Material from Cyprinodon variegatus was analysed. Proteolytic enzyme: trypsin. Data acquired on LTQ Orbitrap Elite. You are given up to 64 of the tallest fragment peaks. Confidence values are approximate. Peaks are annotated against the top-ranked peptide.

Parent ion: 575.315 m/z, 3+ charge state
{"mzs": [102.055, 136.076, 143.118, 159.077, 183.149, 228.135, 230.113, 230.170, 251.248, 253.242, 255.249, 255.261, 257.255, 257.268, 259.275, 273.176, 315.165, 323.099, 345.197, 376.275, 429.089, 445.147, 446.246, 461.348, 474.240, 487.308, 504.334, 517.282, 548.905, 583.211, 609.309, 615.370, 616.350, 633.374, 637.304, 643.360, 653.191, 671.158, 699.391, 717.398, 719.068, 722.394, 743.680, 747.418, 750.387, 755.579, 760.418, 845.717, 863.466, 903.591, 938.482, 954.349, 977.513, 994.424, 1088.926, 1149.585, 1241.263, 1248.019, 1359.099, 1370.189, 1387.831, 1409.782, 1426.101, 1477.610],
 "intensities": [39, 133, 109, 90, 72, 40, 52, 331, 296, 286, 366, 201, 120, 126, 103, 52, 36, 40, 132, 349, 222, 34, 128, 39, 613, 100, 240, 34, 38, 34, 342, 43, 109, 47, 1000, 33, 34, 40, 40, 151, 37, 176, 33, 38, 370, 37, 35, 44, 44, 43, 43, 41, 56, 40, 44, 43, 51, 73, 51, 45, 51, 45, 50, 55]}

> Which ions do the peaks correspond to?
637.304: b_3, 474.240: b_2, 750.387: b_4, 376.275: y_1, 609.309: a_3, 230.170: tag ion, 504.334: y_2, 722.394: a_4, 136.076: Imm-Y, 345.197: b_1, 446.246: a_2, 616.350: y_3-NH3, 487.308: y_2-NH3, 977.513: b_6, 633.374: y_3, 863.466: b_5, 615.370: y_3-H2O, 228.135: internal-LN, 102.055: Imm-E, 747.418: y_4

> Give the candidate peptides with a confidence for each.
[TMT6plex]-DEYILNNEQK[TMT6plex]
Chance of being right: 99%

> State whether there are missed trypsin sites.
None.

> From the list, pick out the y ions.
y1, y2, y3 and y4.

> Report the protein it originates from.
Sushi domain-containing protein (A0A3Q2FN06), residues 273 to 282.